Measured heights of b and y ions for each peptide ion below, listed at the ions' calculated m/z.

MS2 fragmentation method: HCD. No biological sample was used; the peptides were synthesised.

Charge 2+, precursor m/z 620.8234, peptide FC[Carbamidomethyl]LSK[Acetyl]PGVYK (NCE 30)
[
(147.113;60) y1
(308.106;730) b2
(310.176;170) y2
(409.245;20) y3
(410.732;10) y7^2
(421.190;100) b3
(466.266;30) y4
(467.274;40) y8^2
(547.289;150) y9^2
(563.319;1000) y5
(678.328;30) b5
(733.424;180) y6
(820.456;730) y7
(832.402;10) b7
(931.471;10) b8
(933.540;950) y8
(1093.571;100) y9
]

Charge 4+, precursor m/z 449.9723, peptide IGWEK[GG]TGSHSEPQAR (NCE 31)
[
(171.113;190) b2
(175.119;240) y1
(236.137;200) y4^2
(246.156;170) y2
(357.192;80) b3
(412.704;310) y7^2
(456.220;210) y8^2
(471.267;850) y4
(484.731;330) y9^2
(486.235;120) b4
(517.911;210) b13^3
(535.255;1000) y10^2
(542.925;170) y13^3
(561.933;110) y14^3
(600.310;310) y5
(656.324;370) y11^2
(663.807;180) b11^2
(687.342;660) y6
(712.334;250) b12^2
(720.845;630) y12^2
(968.454;90) y9
(1069.502;110) y10
]

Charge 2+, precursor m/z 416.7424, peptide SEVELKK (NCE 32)
[
(147.113;310) y1
(217.082;970) b2
(275.208;360) y2
(308.705;70) y5^2
(316.150;80) b3
(373.226;30) y6^2
(388.292;340) y3
(445.193;50) b4
(517.334;420) y4
(616.403;1000) y5
(745.445;100) y6
]

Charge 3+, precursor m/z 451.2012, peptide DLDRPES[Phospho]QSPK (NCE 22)
[
(229.118;70) b2
(244.166;20) y2
(426.679;10) y7^2
(504.729;70) y8^2
(562.243;1000) y9^2
(618.785;40) y10^2
(626.255;30) y5
(852.350;10) y7
]

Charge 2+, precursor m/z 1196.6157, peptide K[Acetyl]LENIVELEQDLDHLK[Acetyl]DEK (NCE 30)
[
(276.155;210) y2
(284.197;560) b2
(391.182;240) y3
(413.239;370) b3
(527.282;530) b4
(561.288;330) y4
(640.366;1000) b5
(674.372;230) y5
(739.435;270) b6
(811.431;520) y6
(868.477;180) b7
(876.936;70) y14^2
(926.458;220) y7
(981.562;90) b8
(990.500;200) y16^2
(1039.542;210) y8
(1055.021;270) y17^2
(1110.604;80) b9
(1154.569;210) y9
(1282.627;280) y10
(1411.670;490) y11
(1524.754;310) y12
(1653.797;460) y13
(1752.865;440) y14
]

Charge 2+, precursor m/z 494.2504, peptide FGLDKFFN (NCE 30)
[
(133.061;500) y1
(205.097;1000) b2
(280.129;80) y2
(318.181;140) b3
(392.205;40) y6^2
(433.208;190) b4
(555.293;220) y4
(561.303;690) b5
(670.320;570) y5
(708.372;870) b6
(783.404;440) y6
(840.425;830) y7
(855.440;240) b7
]

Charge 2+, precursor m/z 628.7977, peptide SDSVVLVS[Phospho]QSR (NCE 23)
[
(175.119;80) y1
(203.066;120) b2
(262.151;100) y2
(290.098;270) b3
(389.167;450) b4
(390.210;50) y3
(434.718;140) y7^2
(484.252;40) y8^2
(488.235;420) b5
(527.768;90) y9^2
(557.208;670) y4
(601.319;390) b6
(656.276;380) y5
(700.388;130) b7
(769.360;990) y6
(867.386;40) b8
(868.429;1000) y7
(967.497;80) y8
(1054.529;100) y9
]

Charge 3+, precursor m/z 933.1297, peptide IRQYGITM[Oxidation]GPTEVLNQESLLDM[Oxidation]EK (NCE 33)
[
(147.113;230) y1
(270.192;230) b2
(276.155;190) y2
(398.251;140) b3
(423.191;640) y3
(518.766;180) b9^2
(538.218;800) y4
(561.314;270) b4
(567.292;140) b10^2
(618.336;310) b5
(651.302;670) y5
(668.327;150) y11^2
(682.337;140) b12^2
(731.420;1000) b6
(764.386;210) y6
(788.414;270) b14^2
(832.468;410) b7
(851.418;630) y7
(979.503;600) b8
(1036.524;690) b9
(1090.527;110) y19^2
(1108.519;160) y9
(1222.562;470) y10
(1335.646;380) y11
(1363.667;410) b12
(1434.714;170) y12
(1462.736;220) b13
]

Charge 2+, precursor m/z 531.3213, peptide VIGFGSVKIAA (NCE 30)
[
(161.092;100) y2
(213.160;600) b2
(270.181;280) b3
(274.176;20) y3
(394.737;20) b8^2
(396.734;40) y8^2
(402.271;180) y4
(417.250;20) b4
(474.271;10) b5
(481.787;30) y10^2
(501.340;50) y5
(561.303;20) b6
(588.372;50) y6
(645.393;280) y7
(660.372;30) b7
(788.466;50) b8
(792.461;110) y8
(849.483;1000) y9
(901.551;70) b9
(962.567;60) y10
(972.588;10) b10
]

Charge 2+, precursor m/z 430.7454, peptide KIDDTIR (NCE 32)
[
(175.119;160) y1
(242.186;30) b2
(288.203;30) y2
(357.213;10) b3
(389.251;300) y3
(472.240;10) b4
(504.278;310) y4
(573.288;10) b5
(619.305;1000) y5
(732.389;860) y6
]

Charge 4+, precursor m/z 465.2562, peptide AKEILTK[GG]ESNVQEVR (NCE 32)
[
(175.119;240) y1
(200.139;170) b2
(266.148;20) y4^2
(274.187;470) y2
(315.682;40) y5^2
(328.703;30) b6^2
(329.182;190) b3
(403.230;810) y3
(442.266;350) b4
(531.289;1000) y4
(555.350;190) b5
(557.809;10) b9^2
(601.810;80) y9^2
(614.830;40) b10^2
(630.357;100) y5
(652.334;50) y10^2
(664.364;30) b11^2
(744.400;40) y6
(831.432;120) y7
(898.536;10) b7
(960.474;120) y8
]

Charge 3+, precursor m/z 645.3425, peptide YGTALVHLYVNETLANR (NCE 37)
[
(175.119;450) y1
(221.092;460) b2
(289.162;100) y2
(322.140;100) b3
(360.199;490) y3
(393.177;30) b4
(473.283;530) y4
(540.278;50) y9^2
(574.331;730) y5
(665.349;160) y11^2
(703.373;310) y6
(742.388;140) b7
(817.416;700) y7
(855.472;220) b8
(885.979;40) y16^2
(916.485;510) y8
(1018.536;120) b9
(1079.548;1000) y9
(1117.604;50) b10
(1192.632;630) y10
(1329.691;290) y11
(1428.759;110) y12
]